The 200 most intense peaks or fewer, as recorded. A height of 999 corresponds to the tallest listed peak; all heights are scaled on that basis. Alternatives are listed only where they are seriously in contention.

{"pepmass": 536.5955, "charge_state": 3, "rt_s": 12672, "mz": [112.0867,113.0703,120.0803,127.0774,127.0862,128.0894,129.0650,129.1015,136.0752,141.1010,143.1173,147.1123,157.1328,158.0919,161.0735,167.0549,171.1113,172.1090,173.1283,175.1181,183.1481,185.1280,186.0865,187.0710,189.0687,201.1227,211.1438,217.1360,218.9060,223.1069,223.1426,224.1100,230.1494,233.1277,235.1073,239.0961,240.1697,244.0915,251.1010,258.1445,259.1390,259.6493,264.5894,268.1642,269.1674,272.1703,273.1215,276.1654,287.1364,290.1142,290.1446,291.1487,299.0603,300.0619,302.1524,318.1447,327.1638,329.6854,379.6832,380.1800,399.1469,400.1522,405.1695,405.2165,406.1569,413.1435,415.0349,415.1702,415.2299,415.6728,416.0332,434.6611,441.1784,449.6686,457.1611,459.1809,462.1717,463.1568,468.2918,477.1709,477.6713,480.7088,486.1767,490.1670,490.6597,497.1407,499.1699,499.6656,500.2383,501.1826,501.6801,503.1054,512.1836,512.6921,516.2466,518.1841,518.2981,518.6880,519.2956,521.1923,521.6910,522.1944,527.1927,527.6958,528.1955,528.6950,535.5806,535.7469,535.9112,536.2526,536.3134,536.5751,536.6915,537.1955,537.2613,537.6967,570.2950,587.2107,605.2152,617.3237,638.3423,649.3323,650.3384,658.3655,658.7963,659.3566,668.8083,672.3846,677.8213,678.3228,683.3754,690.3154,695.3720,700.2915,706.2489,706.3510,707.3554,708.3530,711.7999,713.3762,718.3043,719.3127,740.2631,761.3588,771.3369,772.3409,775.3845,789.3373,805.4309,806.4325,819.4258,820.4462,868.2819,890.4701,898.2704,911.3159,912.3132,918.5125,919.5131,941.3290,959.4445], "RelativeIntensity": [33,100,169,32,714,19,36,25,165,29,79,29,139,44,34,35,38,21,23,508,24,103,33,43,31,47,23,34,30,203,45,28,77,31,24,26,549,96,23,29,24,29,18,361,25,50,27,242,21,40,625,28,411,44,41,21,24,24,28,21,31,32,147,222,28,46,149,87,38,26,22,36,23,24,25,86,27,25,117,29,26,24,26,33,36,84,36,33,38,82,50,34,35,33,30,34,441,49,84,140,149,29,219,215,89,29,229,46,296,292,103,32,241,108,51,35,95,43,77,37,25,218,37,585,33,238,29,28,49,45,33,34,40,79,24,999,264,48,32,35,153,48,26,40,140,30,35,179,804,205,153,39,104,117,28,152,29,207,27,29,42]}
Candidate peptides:
* AS[Formyl]ETMGIALGMIETR [0.65]
* [Formyl]-ASETMGIALGMIETR [0.20]
The fragments leave the site open.
Precursor neutral mass: 1606.765 Da
Marked peaks under the best match:
mz,ion
112.0867,imm. R-NH3
158.0919,y(1)-NH3
175.1181,y(1)
187.0710,b(2)
259.1390,y(2)-NH3
259.6493,y(4)^2+
276.1654,y(2)
290.1142,internal TMG
302.1524,internal MGI
399.1469,b(4)-H2O
518.2981,y(4)
587.2107,b(6)-H2O
605.2152,b(6)
649.3323,y(5)
650.3384,y(5) isotope
700.2915,b(7)-H2O
706.3510,y(6)
707.3554,y(6) isotope
708.3530,y(6) 2nd isotope
718.3043,b(7)
719.3127,b(7) isotope
771.3369,b(8)-H2O
772.3409,b(8)-H2O isotope
789.3373,b(8)
819.4258,y(7)
890.4701,y(8)
959.4445,b(10)

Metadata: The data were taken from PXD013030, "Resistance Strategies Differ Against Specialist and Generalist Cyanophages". The sample: organism: Synechococcus; treatment: cyanophage infection. The digesting enzyme was trypsin. For these measurements the instrument was Q Exactive and fragmentation was done by HCD.